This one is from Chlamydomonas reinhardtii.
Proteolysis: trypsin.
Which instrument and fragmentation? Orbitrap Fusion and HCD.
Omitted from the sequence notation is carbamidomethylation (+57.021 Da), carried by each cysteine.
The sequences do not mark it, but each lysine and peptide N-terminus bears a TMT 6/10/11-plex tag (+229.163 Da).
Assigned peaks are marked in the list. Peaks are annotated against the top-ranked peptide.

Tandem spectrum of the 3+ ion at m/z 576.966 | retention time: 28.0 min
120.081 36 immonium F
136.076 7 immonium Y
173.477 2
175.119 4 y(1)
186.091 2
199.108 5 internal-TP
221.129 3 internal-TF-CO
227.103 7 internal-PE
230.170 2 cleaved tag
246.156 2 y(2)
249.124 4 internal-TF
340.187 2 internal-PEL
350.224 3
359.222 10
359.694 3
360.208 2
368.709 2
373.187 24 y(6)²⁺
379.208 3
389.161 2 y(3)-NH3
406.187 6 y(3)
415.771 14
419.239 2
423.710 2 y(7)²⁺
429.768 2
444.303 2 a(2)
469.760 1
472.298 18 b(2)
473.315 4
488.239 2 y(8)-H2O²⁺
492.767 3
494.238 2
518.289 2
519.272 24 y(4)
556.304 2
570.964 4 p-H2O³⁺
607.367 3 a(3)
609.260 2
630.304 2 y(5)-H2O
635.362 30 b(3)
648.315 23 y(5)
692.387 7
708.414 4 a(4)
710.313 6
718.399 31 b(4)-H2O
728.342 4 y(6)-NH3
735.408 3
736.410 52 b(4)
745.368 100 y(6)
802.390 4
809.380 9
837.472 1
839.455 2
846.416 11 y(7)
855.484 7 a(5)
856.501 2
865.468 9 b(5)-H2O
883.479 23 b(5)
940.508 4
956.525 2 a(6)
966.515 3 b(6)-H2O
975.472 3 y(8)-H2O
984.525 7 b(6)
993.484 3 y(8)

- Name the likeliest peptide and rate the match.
  * ELYTFTPELCAR (99%)

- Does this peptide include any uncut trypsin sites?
  The peptide contains none.

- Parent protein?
  Pherophorin domain-containing protein (CHLRE_05g238687v5, A0A2K3DT09), residues 257 to 268.